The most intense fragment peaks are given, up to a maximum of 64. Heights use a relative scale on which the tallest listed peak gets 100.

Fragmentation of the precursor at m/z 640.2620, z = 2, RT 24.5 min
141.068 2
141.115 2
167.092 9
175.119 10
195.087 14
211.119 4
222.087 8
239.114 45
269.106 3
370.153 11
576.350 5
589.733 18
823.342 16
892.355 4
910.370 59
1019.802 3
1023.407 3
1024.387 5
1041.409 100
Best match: THMSGSC[Carbamidomethyl]TQDR
Probability: 0.99
Mods: carbamidomethylation on C7; Formula: C47H78N18O20S2; Theoretical neutral mass: 1278.5081 Da; Precursor mass error: +1.0 ppm; Bonds covered: 5 of 10; Source protein: Zinc finger CCHC domain-containing protein 3 (ZCCHC3, Q9NUD5); Observed mass: 1278.509 Da; Order not fixed by the main ion series: G5-D10
Annotated peaks:
* 175.119 = y1+
* 823.342 = y7+
* 910.370 = y8+
* 1041.409 = y9+
* 589.733 = y10++
* 239.114 = b2+
* 370.153 = b3+
* 892.355 = y8-H2O+
* 1023.407 = y9-H2O+
* 1024.387 = y9-NH3+
* 211.119 = a2+
* 269.106 = internal-HM

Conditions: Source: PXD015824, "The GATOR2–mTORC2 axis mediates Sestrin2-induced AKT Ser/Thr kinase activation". The material is from Homo sapiens. Conditions of this sample: strain: HepG2; material: cell lysate; extract: anti-Flag pull-down; time: 24 h after adenovirus. The peptides come from proteins digested with trypsin. The measurements used Orbitrap Fusion as the mass spectrometer and HCD for fragmentation.